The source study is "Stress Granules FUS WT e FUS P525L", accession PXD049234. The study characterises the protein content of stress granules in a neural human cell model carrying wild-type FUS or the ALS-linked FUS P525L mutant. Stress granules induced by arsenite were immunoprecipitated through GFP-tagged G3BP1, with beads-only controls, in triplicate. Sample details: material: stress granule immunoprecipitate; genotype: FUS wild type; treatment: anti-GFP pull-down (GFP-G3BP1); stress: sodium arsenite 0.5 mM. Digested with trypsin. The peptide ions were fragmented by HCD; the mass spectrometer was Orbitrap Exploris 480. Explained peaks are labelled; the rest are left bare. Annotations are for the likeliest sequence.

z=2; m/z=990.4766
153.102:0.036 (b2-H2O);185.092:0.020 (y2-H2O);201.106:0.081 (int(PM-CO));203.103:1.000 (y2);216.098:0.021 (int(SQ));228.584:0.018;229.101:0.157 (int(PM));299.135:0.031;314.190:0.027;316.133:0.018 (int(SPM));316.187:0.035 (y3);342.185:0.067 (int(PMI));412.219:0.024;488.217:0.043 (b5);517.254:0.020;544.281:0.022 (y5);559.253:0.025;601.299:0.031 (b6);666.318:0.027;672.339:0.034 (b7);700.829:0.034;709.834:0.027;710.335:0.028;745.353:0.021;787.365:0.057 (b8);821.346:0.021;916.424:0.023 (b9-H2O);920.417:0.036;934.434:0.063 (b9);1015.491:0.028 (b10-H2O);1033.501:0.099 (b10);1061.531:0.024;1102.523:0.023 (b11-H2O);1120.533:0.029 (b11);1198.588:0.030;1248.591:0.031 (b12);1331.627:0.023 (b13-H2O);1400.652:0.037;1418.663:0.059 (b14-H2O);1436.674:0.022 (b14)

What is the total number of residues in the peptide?
The peptide has 19 residues.

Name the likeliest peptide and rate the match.
1. IGEGMLADFVSQTSPMIPS, high, 99%

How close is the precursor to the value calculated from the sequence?
Compared with the calculated m/z (990.4763), the error amounts to +0.3 ppm.

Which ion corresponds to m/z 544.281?
The m/z 544.281 peak is y5, meaning the last 5 residues (PMIPS), charge 1+.

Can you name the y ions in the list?
y2, y3 and y5.